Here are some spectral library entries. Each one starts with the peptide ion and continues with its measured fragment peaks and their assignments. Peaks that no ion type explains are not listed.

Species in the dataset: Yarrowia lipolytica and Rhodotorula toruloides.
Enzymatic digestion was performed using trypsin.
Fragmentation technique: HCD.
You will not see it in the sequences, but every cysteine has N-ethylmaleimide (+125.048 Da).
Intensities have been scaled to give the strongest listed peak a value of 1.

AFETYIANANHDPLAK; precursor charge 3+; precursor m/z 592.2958
mz = 110.071, h = 0.077, annotation = immonium H
mz = 120.080, h = 0.619, annotation = immonium F
mz = 129.102, h = 0.244, annotation = y1-H2O
mz = 136.075, h = 0.186, annotation = immonium Y
mz = 147.112, h = 0.110, annotation = y1
mz = 191.118, h = 1.000, annotation = a2
mz = 218.150, h = 0.131, annotation = y2
mz = 219.113, h = 0.361, annotation = b2
mz = 231.097, h = 0.053, annotation = internal ET
mz = 237.124, h = 0.067, annotation = internal TY-CO
mz = 249.123, h = 0.062, annotation = internal FE-CO
mz = 265.118, h = 0.081, annotation = internal TY
mz = 277.119, h = 0.065, annotation = internal FE
mz = 348.155, h = 0.091, annotation = b3
mz = 376.151, h = 0.095, annotation = internal ETY-H2O
mz = 394.163, h = 0.110, annotation = internal ETY
mz = 428.287, h = 0.423, annotation = y4
mz = 490.253, h = 0.061, annotation = y9++
mz = 525.770, h = 0.297, annotation = y10++
mz = 543.313, h = 0.059, annotation = y5
mz = 582.312, h = 0.307, annotation = y11++
mz = 663.844, h = 0.306, annotation = y12++
mz = 714.366, h = 0.522, annotation = y13++
mz = 769.882, h = 0.326, annotation = y14-H2O++
mz = 778.888, h = 0.705, annotation = y14++
mz = 794.414, h = 0.074, annotation = y7
mz = 852.423, h = 0.067, annotation = y15++
mz = 865.452, h = 0.083, annotation = y8
mz = 979.494, h = 0.202, annotation = y9
mz = 1050.530, h = 0.349, annotation = y10
mz = 1163.608, h = 0.097, annotation = y11
Confidence: near certain

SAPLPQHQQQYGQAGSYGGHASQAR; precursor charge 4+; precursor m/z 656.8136
mz = 110.071, h = 0.117, annotation = immonium H
mz = 131.081, h = 0.251, annotation = a2
mz = 136.075, h = 0.125, annotation = immonium Y
mz = 159.076, h = 0.106, annotation = b2
mz = 183.149, h = 0.576, annotation = internal PL-CO
mz = 211.145, h = 0.191, annotation = internal PL
mz = 335.177, h = 0.074, annotation = y6++
mz = 363.178, h = 0.059, annotation = internal PQH
mz = 392.197, h = 0.080, annotation = y8++
mz = 461.245, h = 0.116, annotation = y4
mz = 473.733, h = 0.055, annotation = y9++
mz = 517.248, h = 0.092, annotation = y10++
mz = 532.285, h = 0.183, annotation = y5
mz = 545.757, h = 0.178, annotation = y11++
mz = 581.276, h = 0.299, annotation = y12++
mz = 619.297, h = 0.073, annotation = internal PQHQQ
mz = 636.789, h = 0.090, annotation = y13-NH3++
mz = 669.342, h = 0.065, annotation = y6
mz = 673.817, h = 0.242, annotation = y14++
mz = 677.646, h = 0.195, annotation = y19+++
mz = 726.371, h = 0.090, annotation = y7
mz = 752.686, h = 1.000, annotation = y21+++
mz = 783.392, h = 0.257, annotation = y8
mz = 790.379, h = 0.091, annotation = y22+++
mz = 822.728, h = 0.159, annotation = y23+++
mz = 946.448, h = 0.180, annotation = y9
mz = 1015.980, h = 0.089, annotation = y19++
mz = 1033.480, h = 0.076, annotation = y10
mz = 1090.513, h = 0.244, annotation = y11
mz = 1128.505, h = 0.059, annotation = y21++
mz = 1161.537, h = 0.181, annotation = y12
Confidence: near certain

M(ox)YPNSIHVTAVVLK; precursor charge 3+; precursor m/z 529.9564
mz = 110.071, h = 0.055, annotation = immonium H
mz = 129.102, h = 0.050, annotation = y1-H2O
mz = 130.086, h = 0.046, annotation = y1-NH3
mz = 136.075, h = 0.029, annotation = immonium Y
mz = 147.113, h = 0.088, annotation = y1
mz = 212.103, h = 0.025, annotation = internal PN
mz = 260.197, h = 0.066, annotation = y2
mz = 283.111, h = 0.523, annotation = a2
mz = 299.136, h = 0.040, annotation = internal PNS
mz = 311.106, h = 0.081, annotation = b2
mz = 359.266, h = 0.022, annotation = y3
mz = 412.220, h = 0.023, annotation = internal PNSI
mz = 426.591, h = 0.103, annotation = y12+++
mz = 433.777, h = 0.071, annotation = y8++
mz = 508.625, h = 0.591, annotation = p-CH4SO+++
mz = 533.840, h = 0.021, annotation = y10++
mz = 549.278, h = 0.037, annotation = internal PNSIH
mz = 590.857, h = 0.066, annotation = y11++
mz = 630.413, h = 0.096, annotation = y6
mz = 630.871, h = 0.034, annotation = y12-NH3++
mz = 639.383, h = 1.000, annotation = y12++
mz = 648.346, h = 0.028, annotation = internal PNSIHV
mz = 658.319, h = 0.048, annotation = b6-CH4SO
mz = 720.913, h = 0.066, annotation = y13++
mz = 729.486, h = 0.097, annotation = y7
mz = 866.545, h = 0.115, annotation = y8
mz = 1066.664, h = 0.024, annotation = y10
Confidence: near certain

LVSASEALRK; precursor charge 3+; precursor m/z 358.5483
mz = 129.102, h = 0.056, annotation = y1-H2O
mz = 131.081, h = 0.638, annotation = internal SA-CO
mz = 147.113, h = 0.074, annotation = y1
mz = 159.076, h = 0.312, annotation = internal SA
mz = 159.113, h = 0.071, annotation = internal VS-CO
mz = 169.097, h = 0.044, annotation = internal VS-H2O
mz = 185.165, h = 0.672, annotation = a2
mz = 187.108, h = 0.055, annotation = internal VS
mz = 189.087, h = 0.102, annotation = internal SE-CO
mz = 199.072, h = 0.053, annotation = internal SE-H2O
mz = 201.088, h = 0.039, annotation = internal EA
mz = 213.160, h = 0.110, annotation = b2
mz = 217.082, h = 0.100, annotation = internal SE
mz = 228.098, h = 0.050, annotation = internal SAS-H2O
mz = 244.169, h = 0.062, annotation = y4++
mz = 246.109, h = 0.045, annotation = internal SAS
mz = 288.119, h = 0.060, annotation = internal ASE
mz = 299.687, h = 0.067, annotation = y5-H2O++
mz = 303.213, h = 0.080, annotation = y2
mz = 308.693, h = 0.045, annotation = y5++
mz = 343.204, h = 0.058, annotation = y6-H2O++
mz = 352.209, h = 0.357, annotation = y6++
mz = 378.722, h = 0.041, annotation = y7-H2O++
mz = 387.728, h = 0.196, annotation = y7++
mz = 416.298, h = 0.134, annotation = y3
mz = 422.238, h = 0.094, annotation = y8-H2O++
mz = 431.243, h = 0.393, annotation = y8++
mz = 480.778, h = 0.100, annotation = y9++
mz = 487.335, h = 0.540, annotation = y4
mz = 616.378, h = 0.319, annotation = y5
mz = 685.398, h = 0.062, annotation = y6-H2O
mz = 686.382, h = 0.057, annotation = y6-NH3
mz = 703.409, h = 1.000, annotation = y6
mz = 774.445, h = 0.244, annotation = y7
mz = 861.477, h = 0.250, annotation = y8
Confidence: near certain

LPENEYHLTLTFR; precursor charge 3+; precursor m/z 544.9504
mz = 110.071, h = 0.076, annotation = immonium H
mz = 120.080, h = 0.017, annotation = immonium F
mz = 136.075, h = 0.018, annotation = immonium Y
mz = 175.119, h = 0.026, annotation = y1
mz = 183.148, h = 0.037, annotation = a2
mz = 199.107, h = 0.035, annotation = internal PE-CO
mz = 211.144, h = 0.033, annotation = b2
mz = 227.103, h = 0.040, annotation = internal PE
mz = 244.092, h = 0.016, annotation = internal EN
mz = 341.145, h = 0.030, annotation = internal PEN
mz = 423.236, h = 0.040, annotation = y3
mz = 442.200, h = 0.104, annotation = b7++
mz = 444.257, h = 0.055, annotation = y7++
mz = 470.189, h = 0.043, annotation = internal PENE
mz = 507.256, h = 1.000, annotation = y12+++
mz = 525.790, h = 0.076, annotation = y8++
mz = 536.318, h = 0.069, annotation = y4
mz = 538.951, h = 0.024, annotation = p-H2O+++
mz = 539.276, h = 0.030, annotation = p-NH3+++
mz = 540.266, h = 0.015, annotation = b9-H2O++
mz = 583.274, h = 0.022, annotation = b5
mz = 633.248, h = 0.021, annotation = internal PENEY
mz = 637.366, h = 0.236, annotation = y5
mz = 647.332, h = 0.180, annotation = y10++
mz = 702.849, h = 0.118, annotation = y11-H2O++
mz = 711.853, h = 0.254, annotation = y11++
mz = 750.450, h = 0.191, annotation = y6
mz = 751.371, h = 0.024, annotation = y12-H2O++
mz = 751.864, h = 0.029, annotation = y12-NH3++
mz = 760.380, h = 0.646, annotation = y12++
mz = 770.311, h = 0.057, annotation = internal PENEYH
mz = 883.392, h = 0.047, annotation = b7
mz = 887.509, h = 0.081, annotation = y7
mz = 1050.571, h = 0.039, annotation = y8
Confidence: near certain

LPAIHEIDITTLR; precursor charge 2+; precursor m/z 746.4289
mz = 110.071, h = 0.060, annotation = immonium H
mz = 169.097, h = 0.085, annotation = internal PA
mz = 175.119, h = 0.079, annotation = y1
mz = 183.150, h = 0.091, annotation = a2
mz = 211.144, h = 0.127, annotation = b2
mz = 264.170, h = 0.059, annotation = b3-H2O
mz = 282.182, h = 0.371, annotation = b3
mz = 367.272, h = 0.181, annotation = a4
mz = 395.266, h = 0.087, annotation = b4
mz = 532.325, h = 0.149, annotation = b5
mz = 549.304, h = 0.531, annotation = y9++
mz = 603.388, h = 0.233, annotation = y5
mz = 605.848, h = 0.187, annotation = y10++
mz = 641.362, h = 0.177, annotation = y11++
mz = 661.373, h = 0.105, annotation = b6
mz = 689.892, h = 0.791, annotation = y12++
mz = 718.410, h = 0.145, annotation = y6
mz = 737.431, h = 0.283, annotation = p-H2O++
mz = 831.496, h = 0.305, annotation = y7
mz = 889.470, h = 0.074, annotation = b8
mz = 960.540, h = 0.659, annotation = y8
mz = 1097.600, h = 1.000, annotation = y9
mz = 1210.680, h = 0.134, annotation = y10
mz = 1281.720, h = 0.238, annotation = y11
Confidence: near certain